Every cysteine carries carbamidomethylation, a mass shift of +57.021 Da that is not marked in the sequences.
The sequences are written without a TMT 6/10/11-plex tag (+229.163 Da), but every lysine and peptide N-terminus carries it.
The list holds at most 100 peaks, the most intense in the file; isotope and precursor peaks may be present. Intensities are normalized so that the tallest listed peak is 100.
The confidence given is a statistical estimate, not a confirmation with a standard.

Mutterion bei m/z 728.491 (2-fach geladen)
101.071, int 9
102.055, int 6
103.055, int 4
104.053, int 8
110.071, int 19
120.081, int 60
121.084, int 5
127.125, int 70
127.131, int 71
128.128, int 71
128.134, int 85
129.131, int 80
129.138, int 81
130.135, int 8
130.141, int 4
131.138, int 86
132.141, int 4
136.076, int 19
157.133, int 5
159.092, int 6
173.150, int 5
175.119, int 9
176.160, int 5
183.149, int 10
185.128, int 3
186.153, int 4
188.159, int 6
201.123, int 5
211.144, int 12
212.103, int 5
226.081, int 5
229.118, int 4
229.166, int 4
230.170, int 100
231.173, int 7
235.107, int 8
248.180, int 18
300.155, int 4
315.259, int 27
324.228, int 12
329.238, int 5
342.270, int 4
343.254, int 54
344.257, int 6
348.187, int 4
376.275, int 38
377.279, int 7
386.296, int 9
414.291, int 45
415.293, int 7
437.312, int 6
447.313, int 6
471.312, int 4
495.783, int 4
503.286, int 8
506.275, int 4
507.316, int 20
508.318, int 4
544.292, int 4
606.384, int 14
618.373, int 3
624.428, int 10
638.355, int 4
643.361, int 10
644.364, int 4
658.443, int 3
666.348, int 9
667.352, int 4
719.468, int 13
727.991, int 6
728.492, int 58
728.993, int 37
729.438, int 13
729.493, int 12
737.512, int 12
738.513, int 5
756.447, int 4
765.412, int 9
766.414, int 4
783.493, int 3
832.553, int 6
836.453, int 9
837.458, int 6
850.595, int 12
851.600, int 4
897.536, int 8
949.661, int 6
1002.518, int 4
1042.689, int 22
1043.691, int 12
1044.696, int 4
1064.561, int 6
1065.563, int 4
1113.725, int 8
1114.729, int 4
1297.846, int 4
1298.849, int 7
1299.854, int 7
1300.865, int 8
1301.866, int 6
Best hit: LAPLLLVMK
Est. probability: 0.99
Mods: only the fixed ones
Chemical formula: C64[13C]8H128N12[15N]2O14S
Theoretical neutral mass: 1454.9664 Da
Explained intensity: 73%
Bonds covered: 7 of 8
Organism: Oreochromis niloticus
Fragment matches: y1+ 376.275, y2+ 507.316, y3+ 606.384, y4+ 719.468, y5+ 832.553, y7+ 1042.689, y8+ 1113.725, b1+ 343.254, b2+ 414.291, b4+ 624.428, b5+ 737.512, b6+ 850.595, b7+ 949.661, a1+ 315.259, a2+ 386.296, p++ 728.492, int. PLL 324.228, int. PLLL 437.312, imm M 104.053, tag ion 230.170, reporter 127.125, reporter 127.131, reporter 128.128, reporter 128.134, reporter 129.131, reporter 129.138, reporter 130.135, reporter 130.141, reporter 131.138, reporter iso1 132.141, tag ion iso1 231.173, b1+ iso1 344.257, y1+ iso1 377.279, b2+ iso1 415.293, y2+ iso1 508.318, p++ iso1 728.993, p++ iso2 729.493, b5+ iso1 738.513, b6+ iso1 851.600, y7+ iso1 1043.691, y7+ iso2 1044.696, y8+ iso1 1114.729

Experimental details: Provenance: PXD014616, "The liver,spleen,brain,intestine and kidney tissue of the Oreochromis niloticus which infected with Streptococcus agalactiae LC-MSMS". Source species: Oreochromis niloticus niloticus. Sample details: fraction: 10. The sample was digested using trypsin. Precursors were fragmented using HCD; instrument: Q Exactive.